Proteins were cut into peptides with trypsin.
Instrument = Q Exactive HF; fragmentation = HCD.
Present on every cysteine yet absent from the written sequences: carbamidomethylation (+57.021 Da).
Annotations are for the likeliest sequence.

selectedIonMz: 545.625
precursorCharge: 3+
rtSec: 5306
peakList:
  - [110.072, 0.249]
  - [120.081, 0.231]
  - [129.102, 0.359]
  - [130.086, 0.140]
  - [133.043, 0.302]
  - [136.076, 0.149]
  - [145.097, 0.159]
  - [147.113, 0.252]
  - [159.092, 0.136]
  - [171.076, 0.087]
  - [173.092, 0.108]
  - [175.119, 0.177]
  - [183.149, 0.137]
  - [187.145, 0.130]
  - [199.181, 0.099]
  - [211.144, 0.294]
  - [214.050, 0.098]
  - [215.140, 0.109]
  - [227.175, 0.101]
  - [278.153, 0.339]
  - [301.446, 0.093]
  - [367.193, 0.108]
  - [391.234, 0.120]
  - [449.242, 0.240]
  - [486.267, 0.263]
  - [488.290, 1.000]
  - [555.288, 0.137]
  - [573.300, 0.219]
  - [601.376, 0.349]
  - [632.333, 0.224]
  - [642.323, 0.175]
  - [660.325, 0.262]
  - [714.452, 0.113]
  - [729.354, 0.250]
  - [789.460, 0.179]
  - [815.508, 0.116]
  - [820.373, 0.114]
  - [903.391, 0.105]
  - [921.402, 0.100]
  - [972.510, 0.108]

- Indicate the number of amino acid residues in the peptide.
  Number of residues: 14.

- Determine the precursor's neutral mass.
  In daltons, 1633.853, from (m/z − 1.00728) × 3.

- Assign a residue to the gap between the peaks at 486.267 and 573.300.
  The two peaks differ by 87.033; this matches serine (S), residue mass 87.032.

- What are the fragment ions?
  y1 +K 147.11, y2 +M 278.15, y3 +L 391.23, y4 +P 488.29, y5 +I 601.38, y6 +I 714.45, y7 +T 815.51, b4 486.27, b5 +S 573.30, b6 +S 660.33, b7 +C 820.37, b8 +T 921.40, y1-18 129.10, y1-17 130.09, b5-18 555.29, b6-18 642.32, b8-18 903.39, a6 632.33, internal IP-28 183.15, internal TI-28 187.15, internal II-28 199.18, internal IP 211.14, internal TI 215.14, internal II 227.18, imm(C(cam)) 133.04

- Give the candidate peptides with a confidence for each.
  RSLESSCTIIPLMK (99%)

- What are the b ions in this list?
  b4, b5, b6, b7 and b8.

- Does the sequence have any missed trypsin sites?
  1 found, after R1.